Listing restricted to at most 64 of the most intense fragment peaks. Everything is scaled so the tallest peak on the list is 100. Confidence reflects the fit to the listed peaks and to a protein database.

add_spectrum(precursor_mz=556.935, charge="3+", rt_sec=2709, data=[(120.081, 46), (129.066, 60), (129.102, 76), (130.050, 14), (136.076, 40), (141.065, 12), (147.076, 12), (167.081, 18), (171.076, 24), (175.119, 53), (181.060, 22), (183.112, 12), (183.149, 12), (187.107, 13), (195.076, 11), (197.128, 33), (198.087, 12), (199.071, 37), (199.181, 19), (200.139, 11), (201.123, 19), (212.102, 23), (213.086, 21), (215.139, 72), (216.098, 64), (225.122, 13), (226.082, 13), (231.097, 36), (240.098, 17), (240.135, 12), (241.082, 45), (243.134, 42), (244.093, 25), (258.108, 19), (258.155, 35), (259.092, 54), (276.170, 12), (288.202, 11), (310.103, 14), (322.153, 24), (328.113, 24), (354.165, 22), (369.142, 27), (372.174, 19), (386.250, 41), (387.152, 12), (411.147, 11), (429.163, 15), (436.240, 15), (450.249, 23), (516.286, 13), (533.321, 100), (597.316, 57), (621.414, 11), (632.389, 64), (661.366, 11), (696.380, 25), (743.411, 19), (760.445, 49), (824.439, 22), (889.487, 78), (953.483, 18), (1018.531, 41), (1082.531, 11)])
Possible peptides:
- TNEELEEQVFKM[Oxidation]R, firm, 99%
Cleavages seen: 9 of 12; Measured neutral mass: 1667.783 Da; Residues whose order the peaks leave open: T1-N2, E3-L5
Ion assignments: 533.32 (y4-64); 889.49 (y7-64); 632.39 (y5-64); 216.10 (b2); 597.32 (y4); 175.12 (y1); 760.45 (y6-64); 120.08 (imm(F)); 1018.53 (y8-64); 386.25 (y3-64); 199.07 (b2-17); 258.16 (y2-64); 369.14 (internal-EEQ-18); 696.38 (y5); 328.11 (b3-17); 322.15 (y2); 450.25 (y3); 354.17 (internal-EEL-18); 824.44 (y6); 372.17 (internal-EEL); 953.48 (y7); 198.09 (b2-18); 387.15 (internal-EEQ); 1082.53 (y8)

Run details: Sample details: material: conidial surface peptides (trypsin shaving); medium: potato dextrose agar. The peptides result from digestion with trypsin. MS instrument: Q Exactive HF.